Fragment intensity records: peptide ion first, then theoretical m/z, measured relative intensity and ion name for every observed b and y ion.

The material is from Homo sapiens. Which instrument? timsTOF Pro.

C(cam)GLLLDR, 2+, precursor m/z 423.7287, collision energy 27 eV
218.059 5683 b2
290.146 5546 y2
331.143 4245 b3
403.230 5956 y3
444.228 5000 b4
516.314 6508 y4
629.398 9999 y5
686.420 3425 y6

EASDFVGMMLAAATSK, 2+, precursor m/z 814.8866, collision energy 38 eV
335.193 2976 y3
403.146 4533 b4
406.230 3391 y4
477.267 3391 y5
548.304 3703 y6
550.214 2422 b5
649.283 1488 b6
661.388 2248 y7
706.304 1799 b7
792.428 2387 y8
837.345 1903 b8
923.469 2837 y9
968.385 1072 b9
980.490 9999 y10
1079.559 3598 y11
1226.627 2595 y12

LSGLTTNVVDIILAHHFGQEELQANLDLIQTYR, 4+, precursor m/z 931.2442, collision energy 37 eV
338.182 4631 y2
439.230 4736 y3
567.289 6054 y4
603.828 3947 y10^2+
667.857 5107 y11^2+
680.373 9999 y5
724.399 6313 y12^2+
786.436 3842 b8
793.457 1789 y6
908.484 3420 y7
1000.531 526 b10
1021.568 3894 y8
1135.611 1578 y9
1138.089 6684 b21^2+
1206.648 2632 y10
1334.706 3474 y11
1361.719 3420 y23^2+
1447.790 3630 y12

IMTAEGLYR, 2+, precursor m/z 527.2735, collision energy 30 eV
245.132 8959 b2
508.288 7709 y4
603.281 4582 b6
637.330 9164 y5
708.367 9999 y6
809.415 8022 y7
940.456 3957 y8

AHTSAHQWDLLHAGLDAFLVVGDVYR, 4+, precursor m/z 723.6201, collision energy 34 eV
397.183 6288 b4
437.251 8871 y3
552.278 7743 y4
609.299 5727 y5
708.367 5966 y6
807.436 9755 y7
877.424 726 b16^2+
912.942 7499 b17^2+
986.477 8627 b18^2+
1043.019 9032 b19^2+
1092.553 9999 b20^2+

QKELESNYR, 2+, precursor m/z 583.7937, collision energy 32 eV
386.203 9540 b3
539.257 5136 y4
628.330 7245 b5
668.300 5502 y5
781.384 8442 y6
910.427 9999 y7
1038.521 4863 y8

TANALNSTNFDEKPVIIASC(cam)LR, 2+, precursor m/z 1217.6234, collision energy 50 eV
358.172 9999 b4
606.303 4799 y5
719.387 6132 y6
832.471 3601 y7
1028.592 6464 y9
1034.490 6533 b10
1149.517 1800 b11
1285.730 4267 y11
1400.757 3401 y12

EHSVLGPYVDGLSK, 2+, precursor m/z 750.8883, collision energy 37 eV
267.109 8705 b2
347.229 4489 y3
354.141 5917 b3
404.250 7006 y4
453.209 4353 b4
519.277 2176 y5
566.293 9999 b5
623.315 3537 b6
720.367 5986 b7
878.462 4150 y8
935.483 3264 y9
1048.567 4013 y10
1147.636 4218 y11
1234.668 4284 y12

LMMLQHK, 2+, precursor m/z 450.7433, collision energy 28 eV
245.132 7089 b2
284.172 9999 y2
525.314 7270 y4
656.355 8910 y5
787.395 8817 y6